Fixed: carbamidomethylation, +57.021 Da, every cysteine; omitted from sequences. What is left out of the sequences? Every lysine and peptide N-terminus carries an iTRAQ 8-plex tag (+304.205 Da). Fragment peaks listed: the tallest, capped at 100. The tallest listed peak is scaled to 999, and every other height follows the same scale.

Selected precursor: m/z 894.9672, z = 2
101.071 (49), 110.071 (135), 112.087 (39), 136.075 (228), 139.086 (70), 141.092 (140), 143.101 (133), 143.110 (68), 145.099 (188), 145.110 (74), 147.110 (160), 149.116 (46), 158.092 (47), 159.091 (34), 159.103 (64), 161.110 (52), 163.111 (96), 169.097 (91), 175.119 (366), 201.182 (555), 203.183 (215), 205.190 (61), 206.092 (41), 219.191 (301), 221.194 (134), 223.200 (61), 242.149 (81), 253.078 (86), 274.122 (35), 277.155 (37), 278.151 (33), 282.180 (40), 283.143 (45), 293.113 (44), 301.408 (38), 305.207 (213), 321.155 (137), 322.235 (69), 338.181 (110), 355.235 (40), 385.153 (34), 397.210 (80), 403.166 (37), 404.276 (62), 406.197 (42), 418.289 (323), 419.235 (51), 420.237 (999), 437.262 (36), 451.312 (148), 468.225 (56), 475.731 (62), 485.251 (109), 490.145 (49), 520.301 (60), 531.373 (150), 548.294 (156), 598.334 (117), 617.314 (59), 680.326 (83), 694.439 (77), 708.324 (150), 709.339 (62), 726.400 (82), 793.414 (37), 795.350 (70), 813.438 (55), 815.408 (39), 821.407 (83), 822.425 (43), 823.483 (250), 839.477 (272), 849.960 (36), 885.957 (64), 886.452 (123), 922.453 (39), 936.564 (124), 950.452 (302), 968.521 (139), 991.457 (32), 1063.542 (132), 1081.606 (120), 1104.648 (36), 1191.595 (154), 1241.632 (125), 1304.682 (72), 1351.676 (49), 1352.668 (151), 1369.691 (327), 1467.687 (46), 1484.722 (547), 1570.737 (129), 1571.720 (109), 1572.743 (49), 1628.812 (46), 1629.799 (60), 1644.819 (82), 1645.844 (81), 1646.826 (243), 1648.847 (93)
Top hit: DQCLELQLFYR
Probability correct: 0.99
Competing matches: n/a
Chemical formula: C73[13C]7H125N20[15N]O23S
Precursor mass error: +0.9 ppm
Bonds covered: 10 of 10
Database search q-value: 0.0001
Organism: Penaeus vannamei
Neutral mass: 1787.920 Da
Specificity: one end was not made by the enzyme
Residues the ladder does not order: none
Identified fragments: y1 = 175.119, y2 = 338.181, y3 = 485.251, y4 = 598.334, y5 = 726.400, y6 = 839.477, y7 = 968.521, y8 = 1081.606, y9 = 1241.632, y10 = 1369.691, b1 = 420.237, b2 = 548.294, b3 = 708.324, b4 = 821.407, b5 = 950.452, b6 = 1063.542, b7 = 1191.595, b8 = 1304.682, y1-17 = 158.092, y2-17 = 321.155, y3-17 = 468.225, y10-18 = 1351.676, y10-17 = 1352.668, a2 = 520.301, a3 = 680.326, a4 = 793.414, a5 = 922.453, parent-18^2 = 885.957, parent-17^2 = 886.452, internal-LQ = 242.149, internal-CL = 274.122, internal-LQL = 355.235, internal-CLE-18 = 385.153, internal-CLE = 403.166, Imm-Q = 101.071, Imm-R-17 = 112.087, Imm-Y = 136.075

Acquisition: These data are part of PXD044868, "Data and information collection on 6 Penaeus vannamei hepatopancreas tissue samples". The material is from Penaeus vannamei. Experimental condition: material: hepatopancreas; treatment: white spot syndrome virus infection; time: 12 h post infection. The protein sample was treated with trypsin for digestion. Instrument of acquisition: Q Exactive HF.